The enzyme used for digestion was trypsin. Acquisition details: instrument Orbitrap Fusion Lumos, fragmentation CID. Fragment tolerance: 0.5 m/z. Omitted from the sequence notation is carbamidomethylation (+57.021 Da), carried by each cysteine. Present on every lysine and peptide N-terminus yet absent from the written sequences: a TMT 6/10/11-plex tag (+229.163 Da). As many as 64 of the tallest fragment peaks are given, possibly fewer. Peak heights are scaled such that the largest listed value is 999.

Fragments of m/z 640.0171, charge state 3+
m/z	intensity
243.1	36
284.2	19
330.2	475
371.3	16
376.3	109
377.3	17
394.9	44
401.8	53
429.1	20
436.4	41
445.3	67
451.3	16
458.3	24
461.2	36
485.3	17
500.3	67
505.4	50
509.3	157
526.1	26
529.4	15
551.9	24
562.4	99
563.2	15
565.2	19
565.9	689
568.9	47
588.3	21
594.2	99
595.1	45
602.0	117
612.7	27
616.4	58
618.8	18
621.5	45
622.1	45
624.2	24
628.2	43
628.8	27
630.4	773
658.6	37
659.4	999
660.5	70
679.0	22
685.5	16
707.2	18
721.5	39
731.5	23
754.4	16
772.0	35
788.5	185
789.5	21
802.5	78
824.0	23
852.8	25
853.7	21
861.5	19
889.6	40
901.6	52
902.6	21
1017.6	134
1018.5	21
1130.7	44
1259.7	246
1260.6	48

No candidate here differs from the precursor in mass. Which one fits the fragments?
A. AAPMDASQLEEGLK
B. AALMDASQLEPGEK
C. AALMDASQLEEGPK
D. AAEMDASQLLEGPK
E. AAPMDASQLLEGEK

Answer: B
In terms of matched b and y ions, the counts are 3 for A, 18 for B, 16 for C, 5 for D and 5 for E.

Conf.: 0.99
Labelled peaks: y4 659.4, b10++ 630.4, b9++ 565.9, y4++ 330.2, b10 1259.7, y5 788.5, b8++ 509.3, b8 1017.6, y1 376.3, y3 562.4, y9++ 594.2, b6 802.5, y4 isotope 660.5, b8-H2O++ 500.3, b7++ 445.3, b4 616.4, y6 901.6, y2 505.4, b10 isotope 1260.6, b10-H2O++ 621.5, y5++ 394.9, b9 1130.7, b7-H2O++ 436.4, b7 889.6, b13++ 772.0, b5 731.5, b11++ 679.0, y6 isotope 902.6, b8 isotope 1018.5, y5 isotope 789.5, y1 isotope 377.3, b3 485.3, y3 isotope 563.2